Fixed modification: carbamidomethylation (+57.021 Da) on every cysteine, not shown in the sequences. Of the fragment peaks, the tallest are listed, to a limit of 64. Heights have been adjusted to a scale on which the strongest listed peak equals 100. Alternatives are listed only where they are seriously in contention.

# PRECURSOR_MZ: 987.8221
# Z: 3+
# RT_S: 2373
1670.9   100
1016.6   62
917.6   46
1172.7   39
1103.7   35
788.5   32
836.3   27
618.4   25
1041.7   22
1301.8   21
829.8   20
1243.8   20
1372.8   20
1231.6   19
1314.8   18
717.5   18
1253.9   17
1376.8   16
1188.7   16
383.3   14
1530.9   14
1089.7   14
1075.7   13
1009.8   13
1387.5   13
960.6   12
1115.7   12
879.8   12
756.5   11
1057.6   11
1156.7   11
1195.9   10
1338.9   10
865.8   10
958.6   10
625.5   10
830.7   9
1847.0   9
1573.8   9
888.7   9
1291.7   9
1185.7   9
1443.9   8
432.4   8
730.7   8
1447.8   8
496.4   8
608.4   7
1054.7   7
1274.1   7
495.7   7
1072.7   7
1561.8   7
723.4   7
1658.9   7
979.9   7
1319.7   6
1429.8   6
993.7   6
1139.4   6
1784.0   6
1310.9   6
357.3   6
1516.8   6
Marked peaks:
357.3  y3-H2O
432.4  y4
618.4  y6
717.5  y7
723.4  b14++
788.5  y8
836.3  y18++ or y25+++
917.6  y9
1009.8  y21++
1016.6  y10
1041.7  b10
1115.7  y11
1172.7  y12
1243.8  y13
1253.9  y25++
1291.7  b12
1314.8  y14
1338.9  y27++
1387.5  y28++
1429.8  y15
1443.9  y29-H2O++
1516.8  y16
1573.8  y17
1670.9  y18
1784.0  y19
1847.0  b19
Candidate peptides: {"GMPGIDLEMPHIPGSDAAGVVEAVGEGVTR": "99%"}
PTMs: none
Chemical formula: C126H205N35O43S2
Theoretical neutral mass: 2960.4372 Da
Intensity explained: 56%
Bond coverage: 20 of 29

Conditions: Conditions of this sample: run type: fraction series; organism: Candidatus Nanohaloarchaeum antarcticus with Halorubrum lacusprofundi (enrichment co-culture); material: cells (whole cell protein extract); extract: SDS-PAGE gel slice, in-gel trypsin digest; fraction: gel slice below 52 kDa. The proteins had been digested by trypsin. The peptides were measured on Orbitrap Fusion Lumos. Expect fragment mass errors of up to 0.5 m/z.